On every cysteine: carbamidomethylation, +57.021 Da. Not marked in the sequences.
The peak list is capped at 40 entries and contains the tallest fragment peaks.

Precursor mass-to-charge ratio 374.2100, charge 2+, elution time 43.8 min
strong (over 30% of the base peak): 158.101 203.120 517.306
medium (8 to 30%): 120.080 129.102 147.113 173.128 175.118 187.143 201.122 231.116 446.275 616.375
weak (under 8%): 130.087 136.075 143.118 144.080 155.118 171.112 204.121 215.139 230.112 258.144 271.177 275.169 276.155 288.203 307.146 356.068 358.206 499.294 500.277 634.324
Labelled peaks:
143.118	internal VA-CO
171.112	internal VA
173.128	internal SI-CO
175.118	y1
201.122	internal SI
203.120	a2
230.112	internal AAS
231.116	b2
271.177	y2-NH3
288.203	y2
358.206	y3-NH3
446.275	y4
499.294	y5-H2O
500.277	y5-NH3
517.306	y5
616.375	y6
Peptide call: MVAASIR, probability 0.99
Mods: none
Formula: C31H58N10O9S
Mass error: -7.3 ppm
Cleavages seen: 5 of 6
Protein's organism: Rattus norvegicus

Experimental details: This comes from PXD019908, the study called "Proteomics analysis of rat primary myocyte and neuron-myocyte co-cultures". The biological material was derived from Rattus norvegicus. The study asks how sympathetic neurons affect cardiomyocyte network dynamics and conduction, using neonatal rat cardiomyocyte monocultures and sympathetic stellate neuron–cardiomyocyte co-cultures. Label-free proteomics compared co-cultures with myocyte monocultures. Only the co-culture runs are in this set. Digestion enzyme: trypsin. Mass spectrometer: Q Exactive.